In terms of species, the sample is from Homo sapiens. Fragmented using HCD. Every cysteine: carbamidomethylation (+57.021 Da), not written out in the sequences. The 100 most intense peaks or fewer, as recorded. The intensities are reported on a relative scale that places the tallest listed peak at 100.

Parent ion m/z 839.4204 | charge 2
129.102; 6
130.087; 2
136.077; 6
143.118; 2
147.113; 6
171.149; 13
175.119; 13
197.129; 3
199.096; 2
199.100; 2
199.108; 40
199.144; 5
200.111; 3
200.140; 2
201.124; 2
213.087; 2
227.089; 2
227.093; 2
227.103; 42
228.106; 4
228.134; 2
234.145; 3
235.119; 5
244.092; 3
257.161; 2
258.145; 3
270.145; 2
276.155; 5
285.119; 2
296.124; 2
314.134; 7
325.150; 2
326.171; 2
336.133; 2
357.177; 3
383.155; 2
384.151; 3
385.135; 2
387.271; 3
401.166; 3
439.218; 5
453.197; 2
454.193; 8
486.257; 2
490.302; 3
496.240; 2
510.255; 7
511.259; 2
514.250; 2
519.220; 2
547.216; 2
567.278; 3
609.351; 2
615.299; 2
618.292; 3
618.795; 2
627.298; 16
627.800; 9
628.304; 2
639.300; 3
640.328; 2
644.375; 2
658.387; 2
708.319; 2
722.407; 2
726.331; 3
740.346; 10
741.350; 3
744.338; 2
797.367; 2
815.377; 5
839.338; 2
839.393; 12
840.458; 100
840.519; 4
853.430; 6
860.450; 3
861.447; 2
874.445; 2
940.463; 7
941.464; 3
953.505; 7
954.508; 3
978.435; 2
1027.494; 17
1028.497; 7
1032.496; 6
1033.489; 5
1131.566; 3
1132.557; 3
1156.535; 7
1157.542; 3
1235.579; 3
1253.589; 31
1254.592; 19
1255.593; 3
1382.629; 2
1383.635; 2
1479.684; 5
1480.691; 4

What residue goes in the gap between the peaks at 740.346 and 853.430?
Peak-to-peak difference 113.084; matches leucine or isoleucine (L/I), residue mass 113.084.

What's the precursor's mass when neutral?
Take the m/z, subtract 1.00728, multiply what remains by 2, and you get 1676.826 Da.

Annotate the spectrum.
* 147.113 = y1 +K
* 276.155 = y2 +E
* 439.218 = y3 +Y
* 510.255 = y4 +A
* 639.300 = y5 +E
* 740.346 = y6 +T
* 853.430 = y7 +L
* 940.463 = y8 +S
* 1027.494 = y9 +S
* 514.250 = y9++
* 1156.535 = y10 +E
* 1253.589 = y11 +P
* 627.298 = y11++
* 1382.629 = y12 +E
* 1479.684 = y13 +P
* 199.144 = b2 +VV
* 129.102 = y1-H2O
* 130.087 = y1-NH3
* 258.145 = y2-H2O
* 1235.579 = y11-H2O
* 618.292 = y11-H2O++
* 171.149 = a2
* 296.124 = int PES-H2O
* 314.134 = int PES
* 326.171 = int VPE
* 401.166 = int PESS
* 453.197 = int PEPE
* 615.299 = int PESSLT
* 136.077 = imm. Y
* 511.259 = y4 iso1
* 618.795 = y11-H2O++ iso1
* 627.800 = y11++ iso1
* 628.304 = y11++ iso2
* 741.350 = y6 iso1
* 941.464 = y8 iso1
* 1028.497 = y9 iso1
* 1157.542 = y10 iso1
* 1254.592 = y11 iso1
* 1255.593 = y11 iso2
* 1383.635 = y12 iso1
* 1480.691 = y13 iso1

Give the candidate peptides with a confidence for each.
VVPEPESSLTEAYEK, probability 99%

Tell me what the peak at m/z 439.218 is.
The annotation at m/z 439.218 is y3, which stands for the last 3 residues (YEK), charge 1+.

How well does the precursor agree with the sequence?
Calculated m/z: 839.4145; error: +7.0 ppm.

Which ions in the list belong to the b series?
b2.